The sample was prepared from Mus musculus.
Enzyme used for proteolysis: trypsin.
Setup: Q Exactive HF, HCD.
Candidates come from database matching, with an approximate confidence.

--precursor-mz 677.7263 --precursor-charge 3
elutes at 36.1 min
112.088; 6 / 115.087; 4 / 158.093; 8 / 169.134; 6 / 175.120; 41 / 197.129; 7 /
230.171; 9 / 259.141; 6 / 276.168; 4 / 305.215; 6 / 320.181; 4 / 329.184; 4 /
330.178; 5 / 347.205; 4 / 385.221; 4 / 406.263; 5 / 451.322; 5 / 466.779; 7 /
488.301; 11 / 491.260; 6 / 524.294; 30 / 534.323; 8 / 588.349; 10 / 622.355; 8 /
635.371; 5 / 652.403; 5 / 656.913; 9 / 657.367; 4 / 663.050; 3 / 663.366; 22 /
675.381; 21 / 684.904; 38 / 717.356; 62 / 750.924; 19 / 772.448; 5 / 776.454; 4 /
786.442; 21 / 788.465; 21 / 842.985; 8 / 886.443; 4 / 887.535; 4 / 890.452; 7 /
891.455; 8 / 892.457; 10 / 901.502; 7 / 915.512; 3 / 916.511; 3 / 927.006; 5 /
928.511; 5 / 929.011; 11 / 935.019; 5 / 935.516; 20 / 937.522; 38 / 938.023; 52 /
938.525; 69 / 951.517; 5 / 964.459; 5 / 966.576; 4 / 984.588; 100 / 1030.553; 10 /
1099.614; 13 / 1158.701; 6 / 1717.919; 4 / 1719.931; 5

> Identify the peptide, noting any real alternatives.
[+304.2071]-TQELRDPVLSGAIATR - 99%

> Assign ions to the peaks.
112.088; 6 immonium R-NH3 / 115.087; 4 ? / 158.093; 8 y1-NH3 / 169.134; 6 internal PV-CO / 175.120; 41 y1 / 197.129; 7 internal PV /
230.171; 9 ? / 259.141; 6 y2-NH3 / 276.168; 4 y2 / 305.215; 6 tag ion / 320.181; 4 ? / 329.184; 4 internal LSGA /
330.178; 5 y3-NH3 / 347.205; 4 y3 / 385.221; 4 internal LRD / 406.263; 5 b1 / 451.322; 5 ? / 466.779; 7 b5²⁺ /
488.301; 11 ? / 491.260; 6 ? / 524.294; 30 b6²⁺ / 534.323; 8 b2 / 588.349; 10 y6 / 622.355; 8 b8²⁺ /
635.371; 5 a3 / 652.403; 5 ? / 656.913; 9 ? / 657.367; 4 y7-H2O / 663.050; 3 ? / 663.366; 22 b3 /
675.381; 21 y7 / 684.904; 38 y13²⁺ / 717.356; 62 ? / 750.924; 19 b11²⁺ / 772.448; 5 ? / 776.454; 4 b4 /
786.442; 21 b12²⁺ / 788.465; 21 y8 / 842.985; 8 b13²⁺ / 886.443; 4 ? / 887.535; 4 y9 / 890.452; 7 ? /
891.455; 8 ? / 892.457; 10 ? / 901.502; 7 ? / 915.512; 3 ? / 916.511; 3 ? / 927.006; 5 ? /
928.511; 5 ? / 929.011; 11 ? / 935.019; 5 ? / 935.516; 20 ? / 937.522; 38 ? / 938.023; 52 ? /
938.525; 69 ? / 951.517; 5 ? / 964.459; 5 ? / 966.576; 4 y10-H2O / 984.588; 100 y10 / 1030.553; 10 b6-NH3 /
1099.614; 13 y11 / 1158.701; 6 ? / 1717.919; 4 ? / 1719.931; 5 ?

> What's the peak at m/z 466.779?
Ion b5²⁺ is the peak at m/z 466.779: the first 5 residues (TQELR), charge 2+.

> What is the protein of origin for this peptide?
Choline/ethanolamine kinase (Chkb, O55229), residues 155 to 170.

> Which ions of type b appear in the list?
b1, b2, b3, b4, b5, b6, b8, b11, b12 and b13.